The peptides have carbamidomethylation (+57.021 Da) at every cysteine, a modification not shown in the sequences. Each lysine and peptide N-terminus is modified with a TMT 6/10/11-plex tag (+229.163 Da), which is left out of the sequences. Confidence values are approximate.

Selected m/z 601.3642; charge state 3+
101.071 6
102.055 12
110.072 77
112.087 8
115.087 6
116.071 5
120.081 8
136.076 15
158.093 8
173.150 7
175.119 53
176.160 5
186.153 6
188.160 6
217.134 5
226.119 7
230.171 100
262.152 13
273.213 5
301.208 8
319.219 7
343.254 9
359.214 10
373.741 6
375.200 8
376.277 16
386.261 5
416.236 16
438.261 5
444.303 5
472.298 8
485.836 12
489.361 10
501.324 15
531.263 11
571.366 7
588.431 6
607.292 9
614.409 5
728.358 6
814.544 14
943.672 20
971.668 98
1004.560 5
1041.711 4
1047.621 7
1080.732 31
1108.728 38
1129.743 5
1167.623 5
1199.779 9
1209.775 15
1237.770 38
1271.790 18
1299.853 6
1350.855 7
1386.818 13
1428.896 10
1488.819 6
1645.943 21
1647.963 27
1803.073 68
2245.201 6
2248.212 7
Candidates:
- ELVLKSAVEAER [probable, 90%]
Formula: C74[13C]8H142N18[15N]2O24
Calculated mass: 1801.0715 Da
Precursor error: -0.4 ppm
Explained intensity: 23%
Backbone bonds with an ion: 7 of 11
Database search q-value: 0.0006
Protein match: Dolichyl-diphosphooligosaccharide--protein glycosyltransferase subunit 1 (RPN1, P04843)
Location: 560-571
Assigned peaks: 230.171 is intact tag | 175.119 is y1 | 102.055 is immonium E | 359.214 is b1 | 1199.779 is b7 | 472.298 is b2 | 375.200 is y3 | 158.093 is y1-NH3 | 112.087 is immonium R-NH3 | 571.366 is b3 | 444.303 is a2 | 1041.711 is b5

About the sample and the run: Source organism: Homo sapiens. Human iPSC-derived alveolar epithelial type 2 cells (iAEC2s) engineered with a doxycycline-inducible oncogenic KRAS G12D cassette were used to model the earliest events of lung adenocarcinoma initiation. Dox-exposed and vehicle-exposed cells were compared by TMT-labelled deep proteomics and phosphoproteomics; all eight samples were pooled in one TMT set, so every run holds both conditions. For digestion, trypsin was used. Note that the instrument was Q Exactive HF-X. Processing: isotope clusters collapsed and converted to charge 1; other peaks left as measured.